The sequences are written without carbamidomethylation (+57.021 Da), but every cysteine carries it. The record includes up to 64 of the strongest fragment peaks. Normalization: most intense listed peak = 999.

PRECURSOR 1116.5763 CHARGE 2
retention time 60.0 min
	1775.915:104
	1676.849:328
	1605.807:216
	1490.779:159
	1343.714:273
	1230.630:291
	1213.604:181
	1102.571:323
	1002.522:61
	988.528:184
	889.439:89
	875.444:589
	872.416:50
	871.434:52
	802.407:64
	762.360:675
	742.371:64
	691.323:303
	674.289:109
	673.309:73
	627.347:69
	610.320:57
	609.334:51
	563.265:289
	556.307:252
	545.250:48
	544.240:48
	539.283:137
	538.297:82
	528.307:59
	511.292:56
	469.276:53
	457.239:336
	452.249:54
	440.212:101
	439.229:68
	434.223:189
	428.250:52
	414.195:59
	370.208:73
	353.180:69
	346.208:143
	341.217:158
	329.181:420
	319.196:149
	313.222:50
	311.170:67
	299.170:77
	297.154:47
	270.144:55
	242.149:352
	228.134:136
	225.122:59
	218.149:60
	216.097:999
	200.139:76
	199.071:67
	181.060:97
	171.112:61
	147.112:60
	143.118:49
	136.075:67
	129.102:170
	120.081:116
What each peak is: 147.112 y1, 218.149 y2, 319.196 y3, 434.223 y4, 563.265 y5, 691.323 y6, 762.360 y7, 875.444 y8, 988.528 y9, 1102.571 y10, 1230.630 y11, 1343.714 y12, 1490.779 y13, 1605.807 y14, 1676.849 y15, 1775.915 y16, 216.097 b2, 329.181 b3, 457.239 b4, 556.307 b5, 627.347 b6, 742.371 b7, 889.439 b8, 1002.522 b9, 129.102 y1-H2O, 200.139 y2-H2O, 545.250 y5-H2O, 673.309 y6-H2O, 1213.604 y11-NH3, 199.071 b2-NH3, 311.170 b3-H2O, 439.229 b4-H2O, 440.212 b4-NH3, 538.297 b5-H2O, 539.283 b5-NH3, 609.334 b6-H2O, 610.320 b6-NH3, 871.434 b8-H2O, 872.416 b8-NH3, 143.118 internal VA-CO, 171.112 internal VA, 228.134 internal QV, 242.149 internal QL, 299.170 internal QVA, 341.217 internal LQV, 370.208 internal QLQ, 414.195 internal QVAD, 469.276 internal QLQV, 120.081 imm F
Leading candidate: SQLQVADFLQNILAQEDTAK, near certain, 99%
Elemental formula: C97H158N26O34 | Matched intensity: 90% | Cleavages seen: 18 of 19 | Protein match: Outer kinetochore KNL1 complex subunit ZWINT (ZWINT, O95229) | Residues: 55-74 | Observed mass: 2231.138 Da

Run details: The sample is from Homo sapiens. Ions fragmented via HCD.